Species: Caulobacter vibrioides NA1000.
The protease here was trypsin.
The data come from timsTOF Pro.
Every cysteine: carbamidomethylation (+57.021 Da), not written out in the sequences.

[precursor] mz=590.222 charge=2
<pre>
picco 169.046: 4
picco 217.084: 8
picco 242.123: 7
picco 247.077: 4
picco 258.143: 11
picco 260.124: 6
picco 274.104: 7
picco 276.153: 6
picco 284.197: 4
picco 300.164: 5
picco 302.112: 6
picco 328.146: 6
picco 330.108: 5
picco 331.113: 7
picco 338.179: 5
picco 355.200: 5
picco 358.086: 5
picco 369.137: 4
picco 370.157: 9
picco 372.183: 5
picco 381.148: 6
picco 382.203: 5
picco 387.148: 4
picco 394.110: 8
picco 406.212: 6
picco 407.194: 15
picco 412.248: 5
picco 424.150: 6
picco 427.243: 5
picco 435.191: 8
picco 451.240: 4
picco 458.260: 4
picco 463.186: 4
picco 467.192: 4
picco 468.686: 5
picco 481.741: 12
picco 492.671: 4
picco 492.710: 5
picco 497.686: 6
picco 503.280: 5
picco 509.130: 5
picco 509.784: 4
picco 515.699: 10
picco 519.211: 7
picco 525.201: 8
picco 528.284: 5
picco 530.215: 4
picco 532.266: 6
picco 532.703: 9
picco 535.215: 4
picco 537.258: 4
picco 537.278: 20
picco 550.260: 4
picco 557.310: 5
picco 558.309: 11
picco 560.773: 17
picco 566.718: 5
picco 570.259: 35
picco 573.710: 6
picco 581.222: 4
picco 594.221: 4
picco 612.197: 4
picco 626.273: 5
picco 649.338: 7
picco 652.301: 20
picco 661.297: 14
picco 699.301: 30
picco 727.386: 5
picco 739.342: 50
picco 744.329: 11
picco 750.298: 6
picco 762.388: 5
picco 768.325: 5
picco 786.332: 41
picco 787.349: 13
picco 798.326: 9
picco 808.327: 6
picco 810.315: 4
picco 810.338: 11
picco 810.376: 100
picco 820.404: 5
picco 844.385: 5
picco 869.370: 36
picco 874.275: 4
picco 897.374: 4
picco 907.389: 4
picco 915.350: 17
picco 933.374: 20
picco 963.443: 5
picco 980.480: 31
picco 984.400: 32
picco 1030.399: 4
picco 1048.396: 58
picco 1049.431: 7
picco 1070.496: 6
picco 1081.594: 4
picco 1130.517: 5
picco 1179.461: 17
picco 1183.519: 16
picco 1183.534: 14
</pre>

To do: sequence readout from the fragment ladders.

For the precursor at m/z 590.222 in charge state 2+, the neutral mass is 1178.429 Da.

With water plus a proton (19.018) as the starting point, the y ladder from the C-terminus reads:
y2 276.153: +257.135 = a gap (could be A + W, or E + K, or R + T, in either order)
y3 407.194: +131.041 = M
y4 570.259: +163.065 = Y
y5 699.301: +129.042 = E
y6 786.332: +87.031 = S
y7 933.374: +147.042 = M(+15.99)
y8 1048.396: +115.022 = D
Step from the final y ion to the whole peptide (MH+): 131.04 = M

Series: b; read from: N-terminus; start: a proton (1.007):
b2 247.077: +246.070 = a gap (could be D + M, in either order)
b3 394.110: +147.033 = M(+15.99)

From these steps alone: MDM[+15.9949]SEYM[257.135 Da].

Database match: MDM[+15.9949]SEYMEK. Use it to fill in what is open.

257.135: EK, 257.138 by calculation
Total: 1178.429 Da calculated, 1178.429 Da from the precursor.

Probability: 0.99
Identified fragments: 276.153: y2+, 407.194: y3+, 570.259: y4+, 699.301: y5+, 786.332: y6+, 933.374: y7+, 467.192: y7++, 1048.396: y8+, 247.077: b2+, 394.110: b3+, 258.143: y2-H2O+, 768.325: y6-H2O+, 869.370: y7-CH4SO+, 915.350: y7-H2O+, 435.191: y7-CH4SO++, 984.400: y8-CH4SO+, 515.699: y8-H2O++, 581.222: precursor-H2O++, 424.150: EYM internal